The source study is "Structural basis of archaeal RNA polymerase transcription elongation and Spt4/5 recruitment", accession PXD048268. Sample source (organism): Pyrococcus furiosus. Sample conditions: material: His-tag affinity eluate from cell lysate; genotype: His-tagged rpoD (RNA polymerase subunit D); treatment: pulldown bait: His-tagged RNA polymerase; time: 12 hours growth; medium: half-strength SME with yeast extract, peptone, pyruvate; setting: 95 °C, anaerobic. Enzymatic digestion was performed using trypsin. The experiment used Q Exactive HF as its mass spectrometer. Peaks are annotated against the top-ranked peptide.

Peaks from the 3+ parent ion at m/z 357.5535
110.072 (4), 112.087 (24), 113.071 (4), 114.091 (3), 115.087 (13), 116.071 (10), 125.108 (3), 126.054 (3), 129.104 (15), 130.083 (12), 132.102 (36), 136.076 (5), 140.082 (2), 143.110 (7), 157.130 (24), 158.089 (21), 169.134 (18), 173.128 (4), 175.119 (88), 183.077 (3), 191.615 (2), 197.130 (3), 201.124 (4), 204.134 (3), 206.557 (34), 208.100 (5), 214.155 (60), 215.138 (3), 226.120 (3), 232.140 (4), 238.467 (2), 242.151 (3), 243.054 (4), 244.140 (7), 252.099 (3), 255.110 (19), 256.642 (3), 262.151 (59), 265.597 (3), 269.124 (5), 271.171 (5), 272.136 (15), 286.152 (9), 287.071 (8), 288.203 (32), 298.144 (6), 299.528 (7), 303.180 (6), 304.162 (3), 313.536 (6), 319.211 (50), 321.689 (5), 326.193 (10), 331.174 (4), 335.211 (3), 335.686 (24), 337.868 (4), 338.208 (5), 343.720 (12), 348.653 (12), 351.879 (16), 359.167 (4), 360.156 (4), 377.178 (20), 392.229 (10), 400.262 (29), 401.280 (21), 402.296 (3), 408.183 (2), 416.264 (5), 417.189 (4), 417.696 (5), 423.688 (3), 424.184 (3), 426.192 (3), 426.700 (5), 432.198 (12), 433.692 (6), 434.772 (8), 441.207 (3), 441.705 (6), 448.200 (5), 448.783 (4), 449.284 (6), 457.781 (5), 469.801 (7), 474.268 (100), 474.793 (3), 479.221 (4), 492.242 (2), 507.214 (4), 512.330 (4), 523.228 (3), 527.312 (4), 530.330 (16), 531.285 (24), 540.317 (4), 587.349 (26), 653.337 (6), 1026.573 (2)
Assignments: 175.119 y1; 288.203 y2; 530.330 y4; 343.720 y5 2+; 400.262 y6 2+; 319.211 y7 3+; 272.136 b2; 335.686 b5 2+; 392.229 b6 2+; 469.801 y7-NH3 2+; 255.110 b2-NH3; 653.337 b5-NH3; 244.140 a2; 351.879 precursor-NH3 3+; 112.087 imm R-NH3
Match: DRIREIIR
P(correct): 0.99
Calculated mass: 1069.6356 Da
Precursor mass error: +2.8 ppm
Cleavages seen: 7 of 7
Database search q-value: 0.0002